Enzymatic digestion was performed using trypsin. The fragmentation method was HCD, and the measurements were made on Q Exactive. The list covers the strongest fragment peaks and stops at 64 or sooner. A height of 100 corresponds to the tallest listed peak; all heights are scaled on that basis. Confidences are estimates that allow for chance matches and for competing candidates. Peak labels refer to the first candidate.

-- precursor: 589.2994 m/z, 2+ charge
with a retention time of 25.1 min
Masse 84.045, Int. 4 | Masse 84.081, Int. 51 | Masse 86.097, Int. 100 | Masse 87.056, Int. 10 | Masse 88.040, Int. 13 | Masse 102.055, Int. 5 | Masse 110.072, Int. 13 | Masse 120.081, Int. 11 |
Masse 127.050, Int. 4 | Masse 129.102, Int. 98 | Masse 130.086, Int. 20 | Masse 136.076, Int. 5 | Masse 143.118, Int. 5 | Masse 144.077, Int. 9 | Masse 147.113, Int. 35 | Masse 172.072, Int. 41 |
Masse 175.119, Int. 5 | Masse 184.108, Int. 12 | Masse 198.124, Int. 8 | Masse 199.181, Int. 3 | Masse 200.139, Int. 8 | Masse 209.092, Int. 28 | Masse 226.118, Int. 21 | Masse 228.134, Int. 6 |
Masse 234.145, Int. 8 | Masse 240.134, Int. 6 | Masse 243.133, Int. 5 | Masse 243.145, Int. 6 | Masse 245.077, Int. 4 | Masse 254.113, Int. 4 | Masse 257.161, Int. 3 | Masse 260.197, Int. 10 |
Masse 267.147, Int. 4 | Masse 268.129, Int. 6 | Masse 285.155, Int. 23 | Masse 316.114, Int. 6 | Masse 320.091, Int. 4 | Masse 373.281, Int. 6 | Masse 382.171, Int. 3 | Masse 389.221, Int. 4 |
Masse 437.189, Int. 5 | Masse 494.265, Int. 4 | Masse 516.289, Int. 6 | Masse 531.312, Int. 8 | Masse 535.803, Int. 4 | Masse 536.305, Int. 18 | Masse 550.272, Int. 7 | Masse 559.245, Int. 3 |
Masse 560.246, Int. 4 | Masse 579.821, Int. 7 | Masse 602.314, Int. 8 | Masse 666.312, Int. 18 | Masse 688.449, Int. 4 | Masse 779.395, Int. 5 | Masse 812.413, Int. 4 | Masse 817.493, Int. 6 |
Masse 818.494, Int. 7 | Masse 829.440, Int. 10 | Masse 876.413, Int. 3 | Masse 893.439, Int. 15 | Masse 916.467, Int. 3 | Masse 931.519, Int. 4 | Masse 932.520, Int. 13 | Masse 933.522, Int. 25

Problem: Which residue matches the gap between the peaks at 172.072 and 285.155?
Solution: The gap equals 113.083 and corresponds to leucine or isoleucine (L/I), which has a residue mass of 113.084.

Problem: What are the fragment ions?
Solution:
mz,ion
147.113,y1 +K
234.145,y2 +S
494.265,y4 +M[Oxidation]I
666.312,y6 +GD
779.395,y7 +I
893.439,y8 +N
172.072,b2 +NG
285.155,b3 +I
129.102,y1-H2O
130.086,y1-NH3
602.314,y6-CH4SO
829.440,y8-CH4SO
876.413,y8-NH3
267.147,b3-H2O
268.129,b3-NH3
382.171,b4-NH3
87.056,a1
144.077,a2
257.161,a3
320.091,GDM[Oxidation] internal
84.081,Imm-K-NH3
86.097,Imm-L/I
88.040,Imm-D

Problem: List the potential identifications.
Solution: NGINIGDM[Oxidation]ISK, probability 99%

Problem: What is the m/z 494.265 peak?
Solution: The identity of the m/z 494.265 peak is y4: the last 4 residues (MISK), charge 1+.

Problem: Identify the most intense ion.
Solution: m/z 86.097 is labelled Imm-L/I, which refers to the immonium ion of leucine or isoleucine.

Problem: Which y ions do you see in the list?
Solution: y1, y2, y4, y6, y7 and y8.